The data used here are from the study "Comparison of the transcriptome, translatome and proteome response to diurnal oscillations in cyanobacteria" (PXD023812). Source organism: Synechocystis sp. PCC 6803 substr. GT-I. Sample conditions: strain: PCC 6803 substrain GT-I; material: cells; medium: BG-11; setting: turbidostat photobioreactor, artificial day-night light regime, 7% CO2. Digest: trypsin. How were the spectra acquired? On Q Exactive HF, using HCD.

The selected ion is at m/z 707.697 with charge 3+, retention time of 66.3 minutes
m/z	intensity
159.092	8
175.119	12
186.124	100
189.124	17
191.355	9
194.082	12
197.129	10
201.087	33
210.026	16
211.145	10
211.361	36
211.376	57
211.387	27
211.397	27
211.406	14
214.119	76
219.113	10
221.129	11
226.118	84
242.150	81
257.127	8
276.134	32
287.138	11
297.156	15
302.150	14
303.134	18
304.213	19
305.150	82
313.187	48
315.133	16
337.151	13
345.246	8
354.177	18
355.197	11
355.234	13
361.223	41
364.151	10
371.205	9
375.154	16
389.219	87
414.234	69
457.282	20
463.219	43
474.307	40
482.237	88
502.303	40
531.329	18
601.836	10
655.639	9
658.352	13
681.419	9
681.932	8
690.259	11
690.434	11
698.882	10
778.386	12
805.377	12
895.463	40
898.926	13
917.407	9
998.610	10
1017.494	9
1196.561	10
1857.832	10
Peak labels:
m/z 186.12: a2
m/z 482.24: int QPQQ
m/z 389.22: int LFQ
m/z 214.12: b2
m/z 414.23: y4
m/z 313.19: b3
m/z 895.46: y8
m/z 354.18: int QPQ
m/z 189.12: y2
m/z 297.16: int PQA
m/z 658.35: b6-H2O
First choice: NVVYSLFQFQPQQQPQAV, probability 90%
Mods: none
Formula: C98H145N25O28
Intensity explained: 34%
Backbone bonds with an ion: 5 of 17
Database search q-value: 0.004
Organism: Synechocystis sp.
Measured neutral mass: 2120.069 Da
Order not fixed by the main ion series: N1-V2, Y4-Q10, P11-Q14, P15-Q16, A17-V18